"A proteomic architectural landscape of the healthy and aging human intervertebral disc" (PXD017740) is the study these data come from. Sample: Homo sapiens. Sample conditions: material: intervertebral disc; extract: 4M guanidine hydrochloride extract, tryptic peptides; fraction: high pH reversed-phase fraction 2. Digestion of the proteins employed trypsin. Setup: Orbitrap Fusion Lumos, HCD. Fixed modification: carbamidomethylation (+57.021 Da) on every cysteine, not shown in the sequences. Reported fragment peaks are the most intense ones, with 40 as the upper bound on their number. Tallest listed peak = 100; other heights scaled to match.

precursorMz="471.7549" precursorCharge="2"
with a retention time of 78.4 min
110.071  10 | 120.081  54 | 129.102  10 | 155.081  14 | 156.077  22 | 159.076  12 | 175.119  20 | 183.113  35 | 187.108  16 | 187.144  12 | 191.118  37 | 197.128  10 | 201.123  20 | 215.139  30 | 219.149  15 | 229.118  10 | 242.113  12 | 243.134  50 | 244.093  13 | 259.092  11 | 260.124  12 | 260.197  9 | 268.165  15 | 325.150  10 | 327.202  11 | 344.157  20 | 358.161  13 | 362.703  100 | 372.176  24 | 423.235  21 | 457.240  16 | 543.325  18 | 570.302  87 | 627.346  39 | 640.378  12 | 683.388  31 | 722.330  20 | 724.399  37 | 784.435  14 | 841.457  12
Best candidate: TGTIFTFR [99%]
Mods: none
Formula: C44H67N11O12
Error: -1.9 ppm
Matched intensity: 30%
Bonds covered: 6 of 7
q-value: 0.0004
Organism: Homo sapiens
Cleavage: one end was not made by the enzyme
Order not fixed by the main ion series: T6-F7
Identified fragments:
  570.302 y4
  120.081 immonium F
  683.388 y5
  423.235 y3
  175.119 y1
  784.435 y6
  260.124 b3
  159.076 b2
  242.113 b3-H2O
  841.457 y7